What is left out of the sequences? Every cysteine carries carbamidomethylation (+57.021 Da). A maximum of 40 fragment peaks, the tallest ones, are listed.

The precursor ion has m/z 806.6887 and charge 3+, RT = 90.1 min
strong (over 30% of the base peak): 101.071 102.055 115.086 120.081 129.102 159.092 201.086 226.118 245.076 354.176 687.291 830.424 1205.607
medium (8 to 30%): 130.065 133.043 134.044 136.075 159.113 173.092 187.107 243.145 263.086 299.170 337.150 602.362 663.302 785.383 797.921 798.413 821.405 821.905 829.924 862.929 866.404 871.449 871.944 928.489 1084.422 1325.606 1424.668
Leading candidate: VSDDEFNNYKLVFCPQQAED
Estimated confidence: strong
Mods: only the fixed ones
Chemical formula: C105H152N26O38S
Theoretical neutral mass: 2417.0482 Da
Error: -1.6 ppm
Backbone bonds with an ion: 7 of 19
Neutral mass: 2417.044 Da
Specificity: one end was not made by the enzyme
Residues whose order the peaks leave open: V1-S2, D3-Y9, K10-L11, F13-C14, P15-A18
Peaks accounted for: [(101.071, "imm. Q"), (102.055, "imm. E"), (120.081, "imm. F"), (133.043, "imm. C(cam)"), (134.044, "y1"), (136.075, "imm. Y"), (159.113, "a2"), (187.107, "b2"), (245.076, "y2-H2O"), (263.086, "y2"), (354.176, "internal PQQ"), (663.302, "b11^2"), (687.291, "y6"), (1084.422, "b9"), (1325.606, "b11"), (1424.668, "b12")]

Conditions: Conditions of this sample: material: tempeh; extract: SDS lysate, S-Trap tryptic peptides. Digestion of the proteins employed trypsin. Mass spectrometer: Orbitrap Exploris 480. Fragmentation method: HCD.